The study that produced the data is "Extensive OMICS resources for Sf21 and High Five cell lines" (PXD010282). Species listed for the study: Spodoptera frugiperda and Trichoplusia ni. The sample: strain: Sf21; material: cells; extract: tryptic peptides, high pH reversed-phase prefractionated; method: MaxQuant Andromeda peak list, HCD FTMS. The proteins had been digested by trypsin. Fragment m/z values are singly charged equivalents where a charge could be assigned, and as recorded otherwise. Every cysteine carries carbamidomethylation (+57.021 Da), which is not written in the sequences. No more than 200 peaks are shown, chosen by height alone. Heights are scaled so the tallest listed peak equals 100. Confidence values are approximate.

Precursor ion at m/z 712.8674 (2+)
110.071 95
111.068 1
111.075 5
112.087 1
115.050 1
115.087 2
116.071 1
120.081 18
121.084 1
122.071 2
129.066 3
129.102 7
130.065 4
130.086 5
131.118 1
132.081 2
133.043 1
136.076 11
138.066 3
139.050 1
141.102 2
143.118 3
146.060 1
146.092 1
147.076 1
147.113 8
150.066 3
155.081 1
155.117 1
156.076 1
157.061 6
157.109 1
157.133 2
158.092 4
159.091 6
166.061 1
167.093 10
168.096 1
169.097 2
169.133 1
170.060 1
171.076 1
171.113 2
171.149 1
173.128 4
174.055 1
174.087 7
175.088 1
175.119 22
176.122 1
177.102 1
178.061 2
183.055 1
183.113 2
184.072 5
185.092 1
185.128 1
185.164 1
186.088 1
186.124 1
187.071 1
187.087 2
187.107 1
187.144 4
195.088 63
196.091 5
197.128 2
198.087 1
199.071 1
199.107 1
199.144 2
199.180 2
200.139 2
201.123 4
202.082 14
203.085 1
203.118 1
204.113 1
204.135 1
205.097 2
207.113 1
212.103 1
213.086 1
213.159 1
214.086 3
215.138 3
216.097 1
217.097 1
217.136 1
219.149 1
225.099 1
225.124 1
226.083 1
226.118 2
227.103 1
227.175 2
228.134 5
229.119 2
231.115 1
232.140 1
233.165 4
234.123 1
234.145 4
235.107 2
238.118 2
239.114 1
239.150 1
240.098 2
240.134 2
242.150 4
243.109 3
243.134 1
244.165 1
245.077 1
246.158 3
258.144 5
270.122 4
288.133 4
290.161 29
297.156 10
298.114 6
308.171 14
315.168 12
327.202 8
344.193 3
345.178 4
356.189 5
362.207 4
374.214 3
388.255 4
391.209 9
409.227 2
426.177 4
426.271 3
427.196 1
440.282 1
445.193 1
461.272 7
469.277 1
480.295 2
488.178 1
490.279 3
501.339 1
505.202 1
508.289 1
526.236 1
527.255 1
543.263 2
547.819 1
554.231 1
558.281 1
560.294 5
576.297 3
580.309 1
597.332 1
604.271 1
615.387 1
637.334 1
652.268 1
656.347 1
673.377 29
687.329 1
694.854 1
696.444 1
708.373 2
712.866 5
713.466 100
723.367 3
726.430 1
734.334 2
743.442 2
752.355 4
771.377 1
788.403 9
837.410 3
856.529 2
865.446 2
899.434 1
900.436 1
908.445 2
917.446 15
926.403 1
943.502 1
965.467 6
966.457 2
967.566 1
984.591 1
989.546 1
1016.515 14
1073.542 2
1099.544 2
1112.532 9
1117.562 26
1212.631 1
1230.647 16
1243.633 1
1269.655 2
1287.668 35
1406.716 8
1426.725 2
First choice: HGLTVEDLWQAR 99%
Chemical formula: C63H97N19O19
Calculated mass: 1423.7208 Da
Mass error: -0.4 ppm
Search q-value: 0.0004
Precursor neutral mass: 1423.720 Da
Order not shown by the fragments: none
Annotation:
imm. H 110.071
imm. H M+1 111.075
imm. R-NH3 112.087
GL-CO internal 143.118
y1-H2O 157.109
y1-NH3 158.092
imm. W 159.091
a2 167.093
a2 M+1 168.096
GL internal 171.113
TV-CO internal 173.128
y1 175.119
y1 M+1 176.122
TV-H2O internal 183.113
LT-CO internal 187.144
b2 195.088
b2 M+1 196.091
LT-H2O internal 197.128
TV internal 201.123
LT internal 215.138
VE internal 229.119
ED internal 245.077
y2 246.158
b3-H2O 290.161
b3 308.171
y3 374.214
b4-H2O 391.209
TVED internal 445.193
a5 480.295
b5-H2O 490.279
b5 508.289
y4-NH3 543.263
y4 560.294
b6 637.334
y5-NH3 656.347
y5 673.377
precursor++ 712.866
b7 752.355
y6-NH3 771.377
y6 788.403
b8 865.446
y7-H2O 899.434
y7 917.446
y8 1016.515
y9-H2O 1099.544
y9 1117.562
y10-H2O 1212.631
y10 1230.647
y11-H2O 1269.655
y11 1287.668